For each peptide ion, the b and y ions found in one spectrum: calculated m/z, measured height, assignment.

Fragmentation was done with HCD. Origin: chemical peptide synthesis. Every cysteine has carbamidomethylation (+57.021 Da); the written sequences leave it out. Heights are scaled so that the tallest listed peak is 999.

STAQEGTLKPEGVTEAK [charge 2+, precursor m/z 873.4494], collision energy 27
147.113; 159 = y1
218.150; 367 = y2
448.240; 227 = y4
615.340; 181 = y12^2
675.294; 124 = b7
743.891; 202 = y14^2
779.410; 326 = y15^2
788.378; 134 = b8
830.425; 999 = y8
958.520; 412 = y9
1071.604; 170 = y10
1172.652; 183 = y11
1229.674; 514 = y12
1358.716; 291 = y13
1528.749; 167 = b15

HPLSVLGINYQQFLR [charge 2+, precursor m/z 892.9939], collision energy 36
175.119; 268 = y1
235.119; 999 = b2
288.203; 54 = y2
348.203; 54 = b3
563.330; 42 = y4
691.389; 62 = y5
854.452; 89 = y6
968.495; 220 = y7
1081.579; 85 = y8
1138.600; 444 = y9
1251.684; 354 = y10
1350.753; 185 = y11
1437.785; 540 = y12
1550.869; 250 = y13
1647.922; 173 = y14

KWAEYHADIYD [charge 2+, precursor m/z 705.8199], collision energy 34
134.045; 21 = y1
297.108; 243 = y2
315.182; 43 = b2
386.219; 15 = b3
408.195; 139 = b6^2
443.714; 59 = b7^2
501.227; 999 = b8^2
515.261; 29 = b4
557.769; 56 = b9^2
639.301; 8 = b10^2
678.325; 81 = b5
733.315; 44 = y6
815.383; 59 = b6
886.421; 35 = b7
896.378; 19 = y7
1001.448; 170 = b8
1025.421; 8 = y8
1096.458; 40 = y9
1114.532; 68 = b9
1282.537; 26 = y10

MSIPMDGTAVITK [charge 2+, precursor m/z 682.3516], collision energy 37
147.113; 262 = y1
219.080; 764 = b2
248.160; 545 = y2
332.164; 93 = b3
361.245; 337 = y3
460.313; 311 = y4
516.773; 547 = y10^2
531.350; 129 = y5
573.315; 49 = y11^2
632.398; 63 = y6
689.419; 382 = y7
804.446; 821 = y8
935.487; 639 = y9
1032.539; 999 = y10
1145.623; 44 = y11

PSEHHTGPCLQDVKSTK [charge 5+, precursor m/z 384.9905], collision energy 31
147.113; 321 = y1
185.092; 125 = b2
248.160; 110 = y2
281.682; 260 = y5^2
294.630; 95 = b5^2
314.135; 62 = b3
335.193; 436 = y3
339.195; 101 = y6^2
345.154; 90 = b6^2
373.664; 999 = b7^2
403.224; 139 = y7^2
422.191; 345 = b8^2
451.194; 156 = b4
459.766; 215 = y8^2
463.287; 344 = y4
502.206; 247 = b9^2
539.782; 52 = y9^2
562.356; 180 = y5
588.253; 115 = b5
677.383; 381 = y6
689.300; 51 = b6
746.322; 184 = b7
805.441; 128 = y7